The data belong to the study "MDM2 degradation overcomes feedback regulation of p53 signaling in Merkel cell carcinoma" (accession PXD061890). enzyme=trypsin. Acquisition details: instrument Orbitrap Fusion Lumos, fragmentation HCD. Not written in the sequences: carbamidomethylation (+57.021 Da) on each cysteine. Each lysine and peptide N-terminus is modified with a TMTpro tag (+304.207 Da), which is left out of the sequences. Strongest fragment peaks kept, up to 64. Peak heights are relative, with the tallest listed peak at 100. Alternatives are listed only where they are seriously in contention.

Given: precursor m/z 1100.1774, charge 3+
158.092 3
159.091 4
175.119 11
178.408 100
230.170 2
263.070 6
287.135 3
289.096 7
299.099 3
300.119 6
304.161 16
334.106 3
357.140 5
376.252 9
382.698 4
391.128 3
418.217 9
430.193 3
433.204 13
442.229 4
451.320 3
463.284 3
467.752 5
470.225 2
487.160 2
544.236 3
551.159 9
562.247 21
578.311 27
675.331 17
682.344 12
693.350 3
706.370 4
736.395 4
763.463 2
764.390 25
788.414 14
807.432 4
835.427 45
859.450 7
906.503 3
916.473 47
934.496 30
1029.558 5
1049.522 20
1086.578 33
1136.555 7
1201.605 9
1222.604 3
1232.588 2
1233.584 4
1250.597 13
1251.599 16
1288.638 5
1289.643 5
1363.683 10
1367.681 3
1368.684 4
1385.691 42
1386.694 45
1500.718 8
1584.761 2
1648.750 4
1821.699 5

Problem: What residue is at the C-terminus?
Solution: R, arginine.

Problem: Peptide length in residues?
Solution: 28 residues long.

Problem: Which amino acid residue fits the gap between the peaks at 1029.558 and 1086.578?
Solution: Delta = 57.020; match: glycine (G) (residue mass 57.021).

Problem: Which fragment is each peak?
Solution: {"y1 +R": 175.12, "y2 +E": 304.16, "y3 +E": 433.20, "y4 +E": 562.25, "y5 +I": 675.33, "y6 +L": 788.41, "y7 +A": 859.45, "y8 +G": 916.47, "y9 +I": 1029.56, "y10 +G": 1086.58, "y11 +D": 1201.61, "y12 +S": 1288.64, "y13 +P": 1385.69, "y13²⁺": 693.35, "y14 +D": 1500.72, "b1 +A": 376.25, "b2 +S": 463.28, "b3 +D": 578.31, "b4 +W": 764.39, "b5 +A": 835.43, "b6 +V": 934.50, "b7 +D": 1049.52, "b8 +S": 1136.56, "b9 +N": 1250.60, "b10 +L": 1363.68, "y1-NH3": 158.09, "y2-NH3": 287.14, "y4-H2O": 544.24, "y13-H2O": 1367.68, "b9-H2O": 1232.59, "a4": 736.40, "a5": 807.43, "a6": 906.50, "a9": 1222.60, "int. M(ox)D": 263.07, "int. CGA": 289.10, "int. DPS": 300.12, "int. AM(ox)D": 334.11, "int. PSDG": 357.14, "int. GAM(ox)D": 391.13, "int. DSNL": 430.19, "int. PSDGI": 470.23, "immonium W": 159.09, "b9 iso1": 1251.60, "y12 iso1": 1289.64, "y13-H2O iso1": 1368.68, "y13 iso1": 1386.69}

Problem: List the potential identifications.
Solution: ASDWAVDSNLCGAM(ox)DPSDGIGALIEEER, probability 99%

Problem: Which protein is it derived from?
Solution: Phospholipid-transporting ATPase ABCA3 (ABCA3, Q99758), residues 865 to 892.

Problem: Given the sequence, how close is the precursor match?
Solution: The theoretical m/z is 1100.1770, which gives an error of +0.4 ppm.

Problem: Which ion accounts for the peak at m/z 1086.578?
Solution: m/z: 1086.578 | Ion: y10 | Description: the last 10 residues (GIGALIEEER), charge 1+

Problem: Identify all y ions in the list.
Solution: y1, y2, y3, y4, y5, y6, y7, y8, y9, y10, y11, y12, y13 and y14.